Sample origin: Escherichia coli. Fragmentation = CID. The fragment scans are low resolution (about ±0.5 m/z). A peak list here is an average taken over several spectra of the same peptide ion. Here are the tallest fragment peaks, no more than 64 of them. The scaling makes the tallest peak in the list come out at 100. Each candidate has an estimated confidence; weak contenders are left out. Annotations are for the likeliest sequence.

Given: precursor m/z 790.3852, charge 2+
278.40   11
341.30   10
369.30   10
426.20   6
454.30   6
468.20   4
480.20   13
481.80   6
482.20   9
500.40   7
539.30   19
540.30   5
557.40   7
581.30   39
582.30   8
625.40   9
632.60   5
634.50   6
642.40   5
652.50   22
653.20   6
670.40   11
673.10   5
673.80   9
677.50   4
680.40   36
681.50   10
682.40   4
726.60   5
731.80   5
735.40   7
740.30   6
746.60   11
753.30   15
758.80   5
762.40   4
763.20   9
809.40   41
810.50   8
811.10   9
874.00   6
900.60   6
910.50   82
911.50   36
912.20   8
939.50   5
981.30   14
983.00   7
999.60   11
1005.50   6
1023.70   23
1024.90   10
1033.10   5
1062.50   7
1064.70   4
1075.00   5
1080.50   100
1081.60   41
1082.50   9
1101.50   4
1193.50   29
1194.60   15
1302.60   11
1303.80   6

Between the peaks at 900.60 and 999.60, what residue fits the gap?
The spacing of 99.00 matches valine (V), whose residue mass is 99.07.

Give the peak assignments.
y4 480.20; y5 +T 581.30; y6 +V 680.40; y7 +E 809.40; y8 +T 910.50; y9 +L 1023.70; y10 +G 1080.50; y11 +L 1193.50; b5 500.40; b6 +G 557.40; b7 +L 670.40; b9 +TE 900.60; b10 +V 999.60; b13 +TSD 1302.60; y9-H2O 1005.50; y10-H2O 1062.50; b4-H2O 369.30; b5-H2O 482.20; b6-H2O 539.30; b7-H2O 652.50; a7 642.40; y5 iso1 582.30; y6 iso1 681.50; y7 iso1 810.50; y8 iso1 911.50; y10 iso1 1081.60; y11 iso1 1194.60

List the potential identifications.
* ESGLLGLTEVTSDCR - confident, 99%

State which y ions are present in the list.
y4, y5, y6, y7, y8, y9, y10 and y11.

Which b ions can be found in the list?
b5, b6, b7, b9, b10 and b13.

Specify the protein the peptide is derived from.
Acetate kinase (ackA, P0A6A3), residues 273 to 287.

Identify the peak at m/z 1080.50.
What appears at m/z 1080.50 is y10, namely the last 10 residues (GLTEVTSDCR), charge 1+.